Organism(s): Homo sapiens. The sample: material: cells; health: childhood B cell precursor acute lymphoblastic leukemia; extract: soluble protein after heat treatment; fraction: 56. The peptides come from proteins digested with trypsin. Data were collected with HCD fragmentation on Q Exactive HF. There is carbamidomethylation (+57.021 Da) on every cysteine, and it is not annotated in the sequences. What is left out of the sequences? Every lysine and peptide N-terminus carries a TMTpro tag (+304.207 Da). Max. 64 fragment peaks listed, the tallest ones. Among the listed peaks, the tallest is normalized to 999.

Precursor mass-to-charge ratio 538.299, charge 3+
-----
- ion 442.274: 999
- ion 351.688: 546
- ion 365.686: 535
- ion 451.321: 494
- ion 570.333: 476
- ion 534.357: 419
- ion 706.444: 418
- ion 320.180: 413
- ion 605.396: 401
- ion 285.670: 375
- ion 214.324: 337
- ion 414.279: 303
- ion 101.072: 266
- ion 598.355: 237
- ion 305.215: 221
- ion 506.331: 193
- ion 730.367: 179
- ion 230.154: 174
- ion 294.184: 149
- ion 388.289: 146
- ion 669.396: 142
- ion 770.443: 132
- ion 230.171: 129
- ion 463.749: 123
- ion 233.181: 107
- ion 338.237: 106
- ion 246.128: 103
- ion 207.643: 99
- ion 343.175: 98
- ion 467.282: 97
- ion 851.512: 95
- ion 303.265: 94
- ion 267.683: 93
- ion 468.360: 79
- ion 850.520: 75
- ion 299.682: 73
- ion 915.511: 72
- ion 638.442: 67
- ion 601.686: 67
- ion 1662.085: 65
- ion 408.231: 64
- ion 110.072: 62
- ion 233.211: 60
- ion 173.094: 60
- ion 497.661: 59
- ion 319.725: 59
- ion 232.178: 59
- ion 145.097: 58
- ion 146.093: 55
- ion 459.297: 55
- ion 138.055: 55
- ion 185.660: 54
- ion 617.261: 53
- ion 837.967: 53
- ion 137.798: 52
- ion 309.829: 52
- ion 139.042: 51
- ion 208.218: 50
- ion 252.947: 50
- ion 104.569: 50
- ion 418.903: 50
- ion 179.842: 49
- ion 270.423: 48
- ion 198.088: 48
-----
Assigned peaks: 442.274: b1; 365.686: b3²⁺; 451.321: y1; 570.333: b2; 534.357: y2-CH4SO; 706.444: y4-CH4SO; 605.396: y3-CH4SO; 285.670: b2²⁺; 414.279: a1; 101.072: imm. Q; 598.355: y2; 305.215: tag ion; 730.367: b3; 669.396: y3; 770.443: y4; 463.749: b5-H2O²⁺; 267.683: y2-CH4SO²⁺; 299.682: y2²⁺; 110.072: imm. H
Possible sequences: {"HQCITAM(ox)K": 0.99}
Modifications: oxidation on M7 | Calculated mass: 1611.8722 Da | Matched intensity: 57% | Protein: Nuclear pore complex protein Nup98-Nup96 (NUP98, P52948) | Residues: 186-193 | Species: Homo sapiens